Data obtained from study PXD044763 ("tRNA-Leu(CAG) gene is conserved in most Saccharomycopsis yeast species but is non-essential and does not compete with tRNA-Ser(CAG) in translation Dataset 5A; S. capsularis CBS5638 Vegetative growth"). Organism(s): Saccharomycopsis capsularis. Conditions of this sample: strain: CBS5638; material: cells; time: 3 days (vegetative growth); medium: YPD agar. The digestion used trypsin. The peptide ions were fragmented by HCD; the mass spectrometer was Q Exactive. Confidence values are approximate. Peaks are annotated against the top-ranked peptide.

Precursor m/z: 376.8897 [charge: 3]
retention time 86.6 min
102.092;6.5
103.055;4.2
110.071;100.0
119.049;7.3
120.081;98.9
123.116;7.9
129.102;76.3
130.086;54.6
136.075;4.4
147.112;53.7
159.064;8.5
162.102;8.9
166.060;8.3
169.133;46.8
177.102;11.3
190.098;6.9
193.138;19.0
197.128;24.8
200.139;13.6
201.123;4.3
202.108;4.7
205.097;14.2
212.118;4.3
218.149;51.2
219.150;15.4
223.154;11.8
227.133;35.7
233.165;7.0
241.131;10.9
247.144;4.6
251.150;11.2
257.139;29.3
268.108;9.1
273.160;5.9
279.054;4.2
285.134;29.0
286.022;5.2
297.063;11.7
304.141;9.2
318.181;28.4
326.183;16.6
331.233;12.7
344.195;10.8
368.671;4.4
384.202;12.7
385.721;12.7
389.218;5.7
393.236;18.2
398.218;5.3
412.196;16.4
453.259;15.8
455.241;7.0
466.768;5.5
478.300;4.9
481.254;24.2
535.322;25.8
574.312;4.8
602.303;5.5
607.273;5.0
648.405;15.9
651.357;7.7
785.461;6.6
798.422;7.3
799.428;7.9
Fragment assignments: 147.11: y1 +K; 218.15: y2 +A; 331.23: y3 +I; 478.30: y4 +F; 535.32: y5 +G; 648.41: y6 +I; 785.46: y7 +H; 393.24: y7^2; 466.77: y8^2 +F; 197.13: b2 +PV; 344.20: b3 +F; 481.25: b4 +H; 241.13: b4^2; 651.36: b6 +IG; 326.18: b6^2; 798.42: b7 +F; 129.10: y1-18; 130.09: y1-17; 200.14: y2-18; 201.12: y2-17; 169.13: a2; 453.26: a4; 177.10: internal GF-28; 205.10: internal GF; 219.15: internal VF-28; 223.15: internal HI-28; 247.14: internal VF; 251.15: internal HI; 257.14: internal FH-28; 285.13: internal FH; 318.18: internal IGF; 384.20: internal VFH; 389.22: internal GFIA; 398.22: internal FHI; 455.24: internal FHIG; 110.07: imm. H; 120.08: imm. F
Putative peptide: PVFHIGFIAK, probability 99%
Mods: none | Elemental formula: C57H85N13O11 | Monoisotopic mass: 1127.6492 Da | Intensity explained: 79% | Bonds covered: 8 of 9 | Observed mass: 1127.647 Da | Order not shown by the fragments: P1-V2